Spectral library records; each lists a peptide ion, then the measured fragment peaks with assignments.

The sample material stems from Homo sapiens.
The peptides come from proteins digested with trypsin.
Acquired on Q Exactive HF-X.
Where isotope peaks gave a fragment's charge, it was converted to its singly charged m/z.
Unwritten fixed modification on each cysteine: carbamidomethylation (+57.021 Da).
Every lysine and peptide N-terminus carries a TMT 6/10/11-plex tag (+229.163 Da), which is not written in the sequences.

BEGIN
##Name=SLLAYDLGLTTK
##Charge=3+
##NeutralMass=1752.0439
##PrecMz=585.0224
# mass/charge;abundance;ion
110.071;4;
112.076;2;
120.081;4;
136.076;8;imm(Y)
138.091;2;
164.107;3;
175.119;3;
190.123;2;
192.618;2;
195.113;3;
230.170;12;cleaved tag
235.144;2;
248.152;4;
248.181;2;
261.160;6;
279.098;2;
282.165;2;
316.694;6;
328.694;3;
329.702;6;
337.699;8;
338.707;12;
341.702;3;
342.710;5;
351.715;4;
358.229;17;
363.716;3;
376.276;8;y(1)
380.227;6;
393.235;17;
406.242;3;
430.286;3;b(2)
444.278;13;
472.273;100;
477.324;8;y(2)
511.291;2;
513.308;7;
537.307;4;
539.323;10;
541.368;3;
543.371;7;b(3)
547.328;4;
557.363;47;
565.339;5;
575.331;4;
578.371;10;y(3)
606.365;3;
614.408;11;b(4)
622.360;3;
624.375;5;
641.368;2;
648.376;8;
650.391;12;
659.376;2;
661.392;2;
700.407;7;
748.477;3;y(5)
767.449;4;
769.465;4;
813.491;2;
831.503;2;
892.498;15;b(6)
898.543;2;
1062.603;4;b(8)
END
Match confidence: confident